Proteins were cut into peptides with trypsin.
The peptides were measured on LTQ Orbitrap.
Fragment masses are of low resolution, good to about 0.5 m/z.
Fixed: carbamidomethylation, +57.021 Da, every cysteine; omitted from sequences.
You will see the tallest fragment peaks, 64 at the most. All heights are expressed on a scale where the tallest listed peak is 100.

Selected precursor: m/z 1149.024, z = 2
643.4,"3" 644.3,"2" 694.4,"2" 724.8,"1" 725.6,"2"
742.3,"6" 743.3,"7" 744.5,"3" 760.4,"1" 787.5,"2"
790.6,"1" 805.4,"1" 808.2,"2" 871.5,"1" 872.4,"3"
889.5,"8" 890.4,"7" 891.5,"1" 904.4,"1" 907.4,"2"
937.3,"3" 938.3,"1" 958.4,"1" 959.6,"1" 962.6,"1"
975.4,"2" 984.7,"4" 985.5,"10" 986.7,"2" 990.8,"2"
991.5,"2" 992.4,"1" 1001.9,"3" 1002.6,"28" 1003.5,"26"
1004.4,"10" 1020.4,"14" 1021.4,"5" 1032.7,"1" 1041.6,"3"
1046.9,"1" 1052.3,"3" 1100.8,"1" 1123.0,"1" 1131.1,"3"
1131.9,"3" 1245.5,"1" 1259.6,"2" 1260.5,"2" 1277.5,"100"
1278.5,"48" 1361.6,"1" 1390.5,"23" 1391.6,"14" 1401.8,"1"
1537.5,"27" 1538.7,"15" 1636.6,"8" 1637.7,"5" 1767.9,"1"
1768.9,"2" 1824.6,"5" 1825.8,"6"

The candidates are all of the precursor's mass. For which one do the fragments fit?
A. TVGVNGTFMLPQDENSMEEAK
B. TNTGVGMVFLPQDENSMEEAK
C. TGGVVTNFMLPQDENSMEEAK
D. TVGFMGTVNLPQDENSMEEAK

TNTGVGMVFLPQDENSMEEAK, candidate B.

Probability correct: 99%
Explained peaks: 1277.5 (y11); 1278.5 (y11 isotope); 1537.5 (y13); 1390.5 (y12); 1538.7 (y13 isotope); 1391.6 (y12 isotope); 1020.4 (b10); 1636.6 (y14); 743.3 (b8-NH3); 742.3 (b8-H2O); 1637.7 (y14 isotope); 1824.6 (y16); 1021.4 (b10 isotope); 643.4 (b7-H2O); 1041.6 (y19²⁺); 937.3 (y8); 1052.3 (y9); 744.5 (b8-NH3 isotope); 808.2 (y7); 938.3 (y8 isotope); 1245.5 (b12)